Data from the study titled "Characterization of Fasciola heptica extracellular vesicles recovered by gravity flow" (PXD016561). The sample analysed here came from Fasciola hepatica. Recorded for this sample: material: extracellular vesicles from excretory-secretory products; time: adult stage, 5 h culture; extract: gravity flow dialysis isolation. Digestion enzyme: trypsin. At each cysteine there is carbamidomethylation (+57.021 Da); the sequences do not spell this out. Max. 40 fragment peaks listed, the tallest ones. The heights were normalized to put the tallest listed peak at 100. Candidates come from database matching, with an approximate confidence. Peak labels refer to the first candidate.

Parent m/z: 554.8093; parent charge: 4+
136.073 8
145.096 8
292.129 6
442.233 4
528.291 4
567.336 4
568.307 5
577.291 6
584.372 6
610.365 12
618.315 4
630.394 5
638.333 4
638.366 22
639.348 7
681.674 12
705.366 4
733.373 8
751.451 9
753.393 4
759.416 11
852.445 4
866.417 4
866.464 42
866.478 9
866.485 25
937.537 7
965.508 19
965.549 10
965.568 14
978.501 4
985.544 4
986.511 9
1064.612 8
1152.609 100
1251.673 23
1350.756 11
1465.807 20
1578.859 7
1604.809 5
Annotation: b4 at 442.233, y9 2+ at 528.291, y5-NH3 at 567.336, y10-NH3 2+ at 568.307, y5 at 584.372, b6 at 638.366, b7 at 751.451, b8 at 866.478, y18-NH3 2+ at 965.508, b9 at 965.549, b10 at 1064.612, y10 at 1152.609, y11 at 1251.673, y12 at 1350.756, y13 at 1465.807, y14 at 1578.859
Possible peptides:
1. IRDGPVLDVVPVNEEPGRVR (90%)
Monoisotopic mass: 2215.2073 Da
Precursor error: +0.4 ppm
Backbone bonds with an ion: 8 of 19
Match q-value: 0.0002
Observed mass: 2215.208 Da